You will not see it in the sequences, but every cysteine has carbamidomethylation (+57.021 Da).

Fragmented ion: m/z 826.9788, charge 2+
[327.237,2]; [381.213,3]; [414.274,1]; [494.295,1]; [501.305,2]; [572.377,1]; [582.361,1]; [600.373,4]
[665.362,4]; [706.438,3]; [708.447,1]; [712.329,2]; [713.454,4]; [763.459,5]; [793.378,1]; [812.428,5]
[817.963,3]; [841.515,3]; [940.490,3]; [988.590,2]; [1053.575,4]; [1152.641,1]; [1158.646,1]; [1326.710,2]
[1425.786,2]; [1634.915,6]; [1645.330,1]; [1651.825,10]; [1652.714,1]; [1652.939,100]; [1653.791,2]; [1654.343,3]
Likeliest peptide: KVVSSVLQFGNISFK [confident]
Modified residues: none
Chemical formula: C77H125N19O21
Theoretical neutral mass: 1651.9297 Da
Share of listed intensity explained: 80%
Backbone bonds with an ion: 10 of 14
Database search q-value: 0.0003
Precursor neutral mass: 1651.943 Da
Specificity: one end was not made by the enzyme
Order not shown by the fragments: K1-V2, G10-N11, S13-K15
Fragment ions:
[327.237,2] [b3]; [381.213,3] [y3]; [414.274,1] [b4]; [494.295,1] [y4]; [501.305,2] [b5]; [572.377,1] [a6]; [582.361,1] [b6-H2O]; [600.373,4] [b6]
[665.362,4] [y6]; [706.438,3] [none]; [708.447,1] [none]; [712.329,2] [none]; [713.454,4] [b7]; [763.459,5] [none]; [793.378,1] [none]; [812.428,5] [y7]
[817.963,3] [precursor-H2O(2+)]; [841.515,3] [b8]; [940.490,3] [y8]; [988.590,2] [b9]; [1053.575,4] [y9]; [1152.641,1] [y10]; [1158.646,1] [none]; [1326.710,2] [y12]
[1425.786,2] [y13]; [1634.915,6] [none]; [1645.330,1] [none]; [1651.825,10] [none]; [1652.714,1] [none]; [1652.939,100] [precursor]; [1653.791,2] [none]; [1654.343,3] [none]

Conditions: The sample was taken from Mus musculus. Cell lysis, YBX1 immunoprecipitation, SDS-PAGE, in-gel reduction (DTT), alkylation (iodoacetamide) and trypsin digestion, peptide extraction with acetonitrile/formic acid; LC-MS/MS on Q Exactive HF. Sample details: material: bone marrow myeloma cells; treatment: immunoprecipitation with anti-YBX1 antibody; extract: YBX1 immunoprecipitate, in-gel trypsin digest. Proteins were cut into peptides with trypsin. Precursors were fragmented using CID; instrument: Q Exactive HF.